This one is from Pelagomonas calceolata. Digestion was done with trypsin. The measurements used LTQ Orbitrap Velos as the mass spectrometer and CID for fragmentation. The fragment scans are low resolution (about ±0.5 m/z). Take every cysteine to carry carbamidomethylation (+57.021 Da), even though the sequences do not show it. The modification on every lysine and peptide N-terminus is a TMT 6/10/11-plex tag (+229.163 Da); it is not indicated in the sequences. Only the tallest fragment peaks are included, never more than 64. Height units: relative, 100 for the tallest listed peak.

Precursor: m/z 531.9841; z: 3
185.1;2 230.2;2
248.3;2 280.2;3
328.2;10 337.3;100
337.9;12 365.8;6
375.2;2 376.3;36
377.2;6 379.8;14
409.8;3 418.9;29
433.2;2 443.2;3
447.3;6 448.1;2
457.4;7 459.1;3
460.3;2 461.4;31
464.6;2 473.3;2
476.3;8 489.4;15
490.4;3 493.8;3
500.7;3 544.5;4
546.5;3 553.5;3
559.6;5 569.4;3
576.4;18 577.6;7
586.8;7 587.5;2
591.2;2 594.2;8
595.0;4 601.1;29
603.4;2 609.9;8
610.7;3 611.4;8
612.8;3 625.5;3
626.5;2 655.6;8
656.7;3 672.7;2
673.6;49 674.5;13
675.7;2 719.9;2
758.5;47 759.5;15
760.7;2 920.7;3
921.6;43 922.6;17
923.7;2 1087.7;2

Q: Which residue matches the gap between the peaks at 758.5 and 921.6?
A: A difference of 163.1 is observed; it matches tyrosine (Y), residue mass 163.1.

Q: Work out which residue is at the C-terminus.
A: Lysine, symbol K.

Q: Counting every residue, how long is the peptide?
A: It has 11 residues.

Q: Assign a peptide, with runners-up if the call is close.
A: GGLPGFYPSIK (near certain)

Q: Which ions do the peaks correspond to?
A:
337.3 y4 2+
376.3 y1
377.2 y1 M+1
379.8 b6 2+
409.8 y5-H2O 2+
418.9 y5 2+
457.4 b3
461.4 b7 2+
489.4 y2
490.4 y2 M+1
544.5 b9-H2O 2+
553.5 b9 2+
569.4 y8 2+
576.4 y3
577.6 y3 M+1
601.1 b10-H2O 2+
609.9 b10 2+
611.4 b5
655.6 y4-H2O
656.7 y4-H2O M+1
673.6 y4
674.5 y4 M+1
758.5 b6
759.5 b6 M+1
921.6 b7
922.6 b7 M+1